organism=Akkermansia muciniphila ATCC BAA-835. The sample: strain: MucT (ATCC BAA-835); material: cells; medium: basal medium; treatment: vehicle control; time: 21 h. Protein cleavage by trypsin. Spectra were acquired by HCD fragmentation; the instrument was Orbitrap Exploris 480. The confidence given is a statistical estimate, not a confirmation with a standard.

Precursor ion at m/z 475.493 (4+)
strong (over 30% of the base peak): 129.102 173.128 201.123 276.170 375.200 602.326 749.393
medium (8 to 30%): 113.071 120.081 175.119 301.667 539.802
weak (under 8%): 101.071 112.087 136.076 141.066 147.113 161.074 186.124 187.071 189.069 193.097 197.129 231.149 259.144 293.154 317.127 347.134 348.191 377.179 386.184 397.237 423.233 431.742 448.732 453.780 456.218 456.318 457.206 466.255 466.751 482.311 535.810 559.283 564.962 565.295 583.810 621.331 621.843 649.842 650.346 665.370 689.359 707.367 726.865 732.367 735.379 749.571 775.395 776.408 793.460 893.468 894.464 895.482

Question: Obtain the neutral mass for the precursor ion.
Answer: 1897.943 Da [(m/z − 1.00728) × 4].

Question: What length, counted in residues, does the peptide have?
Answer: It has 17 residues.

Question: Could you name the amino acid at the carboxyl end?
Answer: Arginine [R].

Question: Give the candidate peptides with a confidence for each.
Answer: GMQLGNGYGDLKNKTFR - 0.99

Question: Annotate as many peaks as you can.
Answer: 101.071: imm Q; 112.087: imm R-NH3; 120.081: imm F; 136.076: imm Y; 161.074: a2; 175.119: y1; 189.069: b2; 276.170: y4^2; 317.127: b3; 397.237: y6^2; 423.233: y3; 453.780: y7^2; 539.802: y9^2; 621.331: y10^2; 649.842: y11^2; 650.346: y11^2+i; 665.370: y5; 726.865: y13-NH3^2; 735.379: y13^2; 793.460: y6